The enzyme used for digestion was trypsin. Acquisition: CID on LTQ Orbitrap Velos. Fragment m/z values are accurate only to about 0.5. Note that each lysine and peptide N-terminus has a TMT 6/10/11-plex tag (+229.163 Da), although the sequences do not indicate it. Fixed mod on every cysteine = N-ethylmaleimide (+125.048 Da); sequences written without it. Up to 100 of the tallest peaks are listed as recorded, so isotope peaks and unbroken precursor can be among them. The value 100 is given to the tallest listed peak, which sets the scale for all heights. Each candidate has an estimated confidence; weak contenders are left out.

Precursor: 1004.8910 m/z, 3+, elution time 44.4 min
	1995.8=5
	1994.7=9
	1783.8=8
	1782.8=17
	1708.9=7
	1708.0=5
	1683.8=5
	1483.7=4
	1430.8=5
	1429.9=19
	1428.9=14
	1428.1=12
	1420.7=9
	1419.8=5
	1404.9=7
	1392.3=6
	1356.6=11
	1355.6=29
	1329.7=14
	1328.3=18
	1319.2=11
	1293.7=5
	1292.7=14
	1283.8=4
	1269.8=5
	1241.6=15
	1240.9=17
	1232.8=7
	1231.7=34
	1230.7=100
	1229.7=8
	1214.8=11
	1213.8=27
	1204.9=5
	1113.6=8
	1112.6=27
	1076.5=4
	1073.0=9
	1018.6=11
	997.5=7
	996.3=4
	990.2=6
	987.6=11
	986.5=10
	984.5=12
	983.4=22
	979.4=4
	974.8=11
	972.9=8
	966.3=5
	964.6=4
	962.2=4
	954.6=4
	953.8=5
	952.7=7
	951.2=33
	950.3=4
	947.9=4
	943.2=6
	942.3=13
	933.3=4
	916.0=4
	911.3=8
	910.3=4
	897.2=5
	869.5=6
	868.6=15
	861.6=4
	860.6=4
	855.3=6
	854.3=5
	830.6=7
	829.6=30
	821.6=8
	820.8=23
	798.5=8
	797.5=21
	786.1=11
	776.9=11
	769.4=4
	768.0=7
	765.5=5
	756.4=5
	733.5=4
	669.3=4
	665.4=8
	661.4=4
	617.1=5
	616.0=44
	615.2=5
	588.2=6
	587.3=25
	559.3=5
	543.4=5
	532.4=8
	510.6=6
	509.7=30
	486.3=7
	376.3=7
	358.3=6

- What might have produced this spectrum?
    QAGTPLAEDQDQSLVPDKEGVK	confident

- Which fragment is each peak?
  376.3 = y1 | 486.3 = b3 | 509.7 = y5²⁺ | 532.4 = y3 | 559.3 = a4 | 587.3 = b4 | 588.2 = b4 M+1 | 616.0 = y7²⁺ | 661.4 = y4 | 665.4 = y8²⁺ | 669.3 = b11-H2O²⁺ | 765.5 = y10²⁺ | 776.9 = b13-H2O²⁺ | 786.1 = b13²⁺ | 797.5 = b6 | 798.5 = b6 M+1 | 829.6 = y11²⁺ | 868.6 = b7 | 869.5 = b7 M+1 | 951.2 = y13²⁺ | 997.5 = b8 | 1018.6 = y5 | 1073.0 = y15²⁺ | 1112.6 = b9 | 1113.6 = b9 M+1 | 1213.8 = y18²⁺ | 1230.7 = y7 | 1231.7 = y7 M+1 | 1269.8 = b20²⁺ | 1292.7 = y20²⁺ | 1319.2 = b21²⁺ or y21-H2O²⁺ | 1328.3 = y21²⁺ | 1329.7 = y8 | 1355.6 = b11 | 1356.6 = b11 M+1 | 1483.7 = b12 | 1683.8 = b14 | 1782.8 = b15 | 1783.8 = b15 M+1

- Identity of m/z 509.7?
  At m/z 509.7: y5²⁺, corresponding to the last 5 residues (KEGVK), charge 2+.